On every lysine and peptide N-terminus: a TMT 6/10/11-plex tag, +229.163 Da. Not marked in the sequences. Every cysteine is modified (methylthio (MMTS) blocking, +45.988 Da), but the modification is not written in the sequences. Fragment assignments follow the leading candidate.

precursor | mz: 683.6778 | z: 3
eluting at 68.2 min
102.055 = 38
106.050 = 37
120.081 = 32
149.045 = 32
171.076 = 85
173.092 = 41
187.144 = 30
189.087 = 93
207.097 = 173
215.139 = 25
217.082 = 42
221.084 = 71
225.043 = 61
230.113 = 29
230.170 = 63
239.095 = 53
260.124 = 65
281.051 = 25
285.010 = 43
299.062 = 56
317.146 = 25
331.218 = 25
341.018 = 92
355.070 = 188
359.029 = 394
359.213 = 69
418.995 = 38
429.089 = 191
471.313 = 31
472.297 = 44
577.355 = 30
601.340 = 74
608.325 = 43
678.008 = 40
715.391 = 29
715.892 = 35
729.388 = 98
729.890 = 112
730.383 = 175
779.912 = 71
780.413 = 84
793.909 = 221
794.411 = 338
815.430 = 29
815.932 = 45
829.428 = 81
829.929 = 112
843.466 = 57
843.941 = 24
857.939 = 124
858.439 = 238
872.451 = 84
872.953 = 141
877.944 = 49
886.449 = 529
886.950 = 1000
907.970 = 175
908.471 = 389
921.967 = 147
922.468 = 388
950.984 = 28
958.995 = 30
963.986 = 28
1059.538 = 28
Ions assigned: 102.055 is immonium E | 106.050 is y1 | 189.087 is y2-H2O | 207.097 is y2 | 230.113 is internal-GAT | 230.170 is intact tag | 260.124 is y3-H2O | 317.146 is y4-H2O | 331.218 is a1 | 359.213 is b1 | 472.297 is b2 | 601.340 is b3 | 608.325 is b8 2+ | 678.008 is precursor-NH3 3+ | 729.388 is b10 2+ | 729.890 is b10 2+ isotope | 730.383 is b4 | 793.909 is b11 2+ | 794.411 is b11 2+ isotope | 829.428 is b12 2+ | 829.929 is b12 2+ isotope | 843.466 is b5 | 857.939 is b13 2+ | 858.439 is b13 2+ isotope | 877.944 is b14-NH3 2+ | 886.449 is b14 2+ | 886.950 is b14 2+ isotope | 921.967 is b15 2+ | 963.986 is b16-NH3 2+ | 1059.538 is b7
Best candidate: ELEEISERLEEAGGATS [99%]
Mods: only the fixed ones; Elemental formula: C82[13C]4H142N21[15N]O35; Theoretical neutral mass: 2048.0112 Da; Error: +0.2 ppm; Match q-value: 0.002; Neutral mass: 2048.012 Da; Termini: one end was not made by the enzyme

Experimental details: The sample was obtained from Mus musculus. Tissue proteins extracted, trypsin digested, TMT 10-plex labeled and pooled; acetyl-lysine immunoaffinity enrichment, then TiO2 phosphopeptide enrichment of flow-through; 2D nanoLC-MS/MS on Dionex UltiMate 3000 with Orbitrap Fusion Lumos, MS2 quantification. Sample details: strain: C57BL/6J; material: quadriceps muscle; extract: TiO2 phosphopeptide enrichment (acetyl-lysine flow-through); sex: male; mixed groups: young, aged, aged + Corylin, pooled reference. Protease: trypsin. Instrument used: Orbitrap Fusion Lumos.